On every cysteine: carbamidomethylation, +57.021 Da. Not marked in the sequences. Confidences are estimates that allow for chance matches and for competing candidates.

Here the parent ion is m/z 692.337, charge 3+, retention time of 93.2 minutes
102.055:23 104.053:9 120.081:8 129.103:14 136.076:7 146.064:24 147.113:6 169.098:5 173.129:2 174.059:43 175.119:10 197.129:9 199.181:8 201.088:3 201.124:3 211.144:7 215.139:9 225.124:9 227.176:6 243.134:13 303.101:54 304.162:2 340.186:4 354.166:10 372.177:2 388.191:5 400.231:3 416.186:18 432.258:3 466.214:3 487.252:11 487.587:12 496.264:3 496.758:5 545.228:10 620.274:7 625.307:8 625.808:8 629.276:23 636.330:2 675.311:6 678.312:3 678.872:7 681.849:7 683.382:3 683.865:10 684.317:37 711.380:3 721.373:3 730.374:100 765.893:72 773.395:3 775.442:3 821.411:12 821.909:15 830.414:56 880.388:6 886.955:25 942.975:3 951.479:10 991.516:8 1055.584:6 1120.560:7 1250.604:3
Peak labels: 175.119: y1 +R | 304.162: y2 +E | 432.258: y3 +K | 775.442: y6 +SQK | 991.516: y8 +SE | 496.264: y8(2+) | 1120.560: y9 +E | 625.307: y10(2+) +E | 681.849: y11(2+) +L | 730.374: y12(2+) +P | 765.893: y13(2+) +A | 830.414: y14(2+) +E | 886.955: y15(2+) +L | 951.479: y16(2+) +E | 174.059: b1 +(ac)-M | 303.101: b2 +E | 416.186: b3 +L | 545.228: b4 +E | 721.373: y12-H2O(2+) | 821.411: y14-H2O(2+) | 146.064: a1 | 388.191: a3 | 169.098: internal AP | 201.088: internal EA | 211.144: internal PL | 215.139: internal EL-CO | 225.124: internal EL-H2O | 243.134: internal EL | 340.186: internal PLE | 354.166: internal ELE-H2O | 372.177: internal ELE | 102.055: immonium E | 104.053: immonium M | 625.808: y10(2+) 13C | 821.909: y14-H2O(2+) 13C
Candidate: (ac)-MELEAPLEESESQKKER
Reliability: very high, 99%
Elemental formula: C86H143N23O34S
Calculated mass: 2073.9889 Da
Neutral mass: 2073.989 Da

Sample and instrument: Source organism: Homo sapiens. Sample conditions: strain: K562; material: cytoplasmic fraction; extract: total protein; method: nanoLC-MS/MS Q Exactive Plus, data-dependent. For these spectra the fragmentation method was HCD.